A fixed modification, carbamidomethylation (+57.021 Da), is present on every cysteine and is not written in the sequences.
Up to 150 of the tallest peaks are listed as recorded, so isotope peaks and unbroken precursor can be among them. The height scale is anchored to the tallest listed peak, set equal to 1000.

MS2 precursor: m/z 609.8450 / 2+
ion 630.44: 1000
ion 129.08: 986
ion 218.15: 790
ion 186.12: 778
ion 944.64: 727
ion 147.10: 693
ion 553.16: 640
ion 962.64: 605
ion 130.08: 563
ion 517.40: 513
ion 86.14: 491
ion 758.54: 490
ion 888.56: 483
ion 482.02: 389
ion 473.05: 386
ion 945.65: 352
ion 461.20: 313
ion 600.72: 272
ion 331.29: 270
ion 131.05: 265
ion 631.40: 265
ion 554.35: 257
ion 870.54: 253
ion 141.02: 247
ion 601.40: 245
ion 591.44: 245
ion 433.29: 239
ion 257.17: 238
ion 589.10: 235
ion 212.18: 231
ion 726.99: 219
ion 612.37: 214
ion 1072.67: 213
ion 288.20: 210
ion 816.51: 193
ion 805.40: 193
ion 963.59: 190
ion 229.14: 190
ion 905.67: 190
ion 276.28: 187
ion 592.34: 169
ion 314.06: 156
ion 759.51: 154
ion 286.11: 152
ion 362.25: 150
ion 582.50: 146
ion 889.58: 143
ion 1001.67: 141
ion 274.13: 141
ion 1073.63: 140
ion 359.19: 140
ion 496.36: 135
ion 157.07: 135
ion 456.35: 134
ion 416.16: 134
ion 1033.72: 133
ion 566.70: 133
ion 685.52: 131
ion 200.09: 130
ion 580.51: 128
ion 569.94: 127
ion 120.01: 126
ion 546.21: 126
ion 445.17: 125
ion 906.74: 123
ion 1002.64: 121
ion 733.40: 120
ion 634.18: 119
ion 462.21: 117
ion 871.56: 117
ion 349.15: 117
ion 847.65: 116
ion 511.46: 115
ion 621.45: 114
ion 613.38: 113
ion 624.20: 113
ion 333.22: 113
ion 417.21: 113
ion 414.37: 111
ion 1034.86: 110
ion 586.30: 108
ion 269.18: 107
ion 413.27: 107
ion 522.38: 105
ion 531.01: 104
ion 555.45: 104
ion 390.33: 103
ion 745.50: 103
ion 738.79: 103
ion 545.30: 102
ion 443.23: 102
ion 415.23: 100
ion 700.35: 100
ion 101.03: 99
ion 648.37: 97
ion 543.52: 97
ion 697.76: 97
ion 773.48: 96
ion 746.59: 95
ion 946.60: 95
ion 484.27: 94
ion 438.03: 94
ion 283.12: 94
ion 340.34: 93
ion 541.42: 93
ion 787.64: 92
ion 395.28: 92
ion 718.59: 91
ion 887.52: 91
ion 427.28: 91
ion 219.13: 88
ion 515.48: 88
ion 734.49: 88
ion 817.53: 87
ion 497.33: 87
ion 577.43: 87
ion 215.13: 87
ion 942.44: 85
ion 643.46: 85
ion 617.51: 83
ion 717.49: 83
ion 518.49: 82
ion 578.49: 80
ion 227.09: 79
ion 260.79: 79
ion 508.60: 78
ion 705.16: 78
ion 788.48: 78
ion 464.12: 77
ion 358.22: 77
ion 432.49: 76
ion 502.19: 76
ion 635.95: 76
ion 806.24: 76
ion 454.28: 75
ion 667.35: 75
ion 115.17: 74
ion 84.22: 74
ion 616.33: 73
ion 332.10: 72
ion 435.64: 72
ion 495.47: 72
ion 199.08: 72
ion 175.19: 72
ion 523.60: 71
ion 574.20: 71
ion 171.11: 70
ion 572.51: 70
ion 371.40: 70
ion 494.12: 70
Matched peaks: 147.10 y(1); 218.15 y(2); 331.29 y(3); 432.49 y(4); 630.44 y(6); 758.54 y(7); 905.67 y(8); 962.64 y(9); 482.02 y(9) 2+; 1033.72 y(10); 517.40 y(10) 2+; 553.16 y(11) 2+; 115.17 b(2); 186.12 b(3); 257.17 b(4); 461.20 b(6); 888.56 b(10); 1001.67 b(11); 1072.67 b(12); 129.08 y(1)-H2O; 414.37 y(4)-H2O; 612.37 y(6)-H2O; 443.23 b(6)-H2O; 870.54 b(10)-H2O; 229.14 a(4); 86.14 imm(L/I); 462.21 b(6) iso1; 631.40 y(6) iso1; 759.51 y(7) iso1; 871.56 b(10)-H2O iso1; 889.58 b(10) iso1; 906.74 y(8) iso1; 963.59 y(9) iso1; 1034.86 y(10) iso1; 1073.63 b(12) iso1
Candidate: GGAAGFKPTTLAK
Confidence in the match: almost certain
PTMs: none; Calculated monoisotopic mass: 1217.6768 Da; Explained intensity: 44%; Cleavages seen: 10 of 12; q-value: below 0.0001; Taxon: Toxoplasma gondii; Observed mass: 1217.675 Da; Stretches of unproven order: P8-T9

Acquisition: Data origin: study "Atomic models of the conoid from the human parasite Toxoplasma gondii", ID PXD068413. Sample from Toxoplasma gondii. Digestion of the proteins employed trypsin. What were the spectra measured on? Orbitrap Eclipse. Fragments were measured at unit resolution, so match them within 0.5 m/z.